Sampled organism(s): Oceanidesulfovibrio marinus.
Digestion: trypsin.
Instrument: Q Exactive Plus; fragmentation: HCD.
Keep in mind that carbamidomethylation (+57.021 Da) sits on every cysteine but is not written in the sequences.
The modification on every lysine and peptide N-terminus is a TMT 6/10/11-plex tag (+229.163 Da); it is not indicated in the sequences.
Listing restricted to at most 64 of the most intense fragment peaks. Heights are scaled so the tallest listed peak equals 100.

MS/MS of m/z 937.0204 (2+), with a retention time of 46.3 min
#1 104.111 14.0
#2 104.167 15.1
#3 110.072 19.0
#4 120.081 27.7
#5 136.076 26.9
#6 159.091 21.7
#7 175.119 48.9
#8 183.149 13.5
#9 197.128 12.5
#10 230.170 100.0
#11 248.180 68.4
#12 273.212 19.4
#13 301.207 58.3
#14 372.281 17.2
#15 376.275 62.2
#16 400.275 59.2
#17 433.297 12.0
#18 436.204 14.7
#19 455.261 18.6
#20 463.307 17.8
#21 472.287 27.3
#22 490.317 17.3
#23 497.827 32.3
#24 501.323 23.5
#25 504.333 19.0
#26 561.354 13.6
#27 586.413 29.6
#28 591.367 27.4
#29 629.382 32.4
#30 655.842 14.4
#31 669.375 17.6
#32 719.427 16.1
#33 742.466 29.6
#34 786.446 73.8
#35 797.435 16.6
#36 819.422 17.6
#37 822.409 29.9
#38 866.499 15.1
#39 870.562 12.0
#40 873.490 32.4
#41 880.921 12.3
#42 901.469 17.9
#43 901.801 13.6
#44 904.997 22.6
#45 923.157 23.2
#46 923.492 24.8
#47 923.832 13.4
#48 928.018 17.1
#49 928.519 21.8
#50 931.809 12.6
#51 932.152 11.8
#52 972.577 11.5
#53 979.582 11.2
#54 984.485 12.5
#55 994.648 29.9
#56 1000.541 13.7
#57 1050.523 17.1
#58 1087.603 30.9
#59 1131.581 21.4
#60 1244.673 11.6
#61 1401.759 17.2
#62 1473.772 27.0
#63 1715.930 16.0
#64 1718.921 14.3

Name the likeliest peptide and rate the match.
AVTQLMVDSNLPISR (confidence 0.90)

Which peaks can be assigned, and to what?
175.119	y1
472.287	y4
786.446	y7
901.469	y8
1000.541	y9
1131.581	y10
1244.673	y11
1473.772	y13
301.207	b1
400.275	b2
501.323	b3
629.382	b4
742.466	b5
972.577	b7
1087.603	b8
1401.759	b11
455.261	y4-17
273.212	a1
372.281	a2
928.018	parent-18(2+)
230.170	tag ion
928.519	parent-18(2+) 13C

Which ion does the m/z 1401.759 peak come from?
The ion b11 gives the peak at m/z 1401.759; it corresponds to the first 11 residues (AVTQLMVDSNL), charge 1+.

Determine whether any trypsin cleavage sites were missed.
Count: 0.

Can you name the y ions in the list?
y1, y4, y7, y8, y9, y10, y11 and y13.

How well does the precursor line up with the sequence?
Calc. m/z 937.0244, error -4.2 ppm.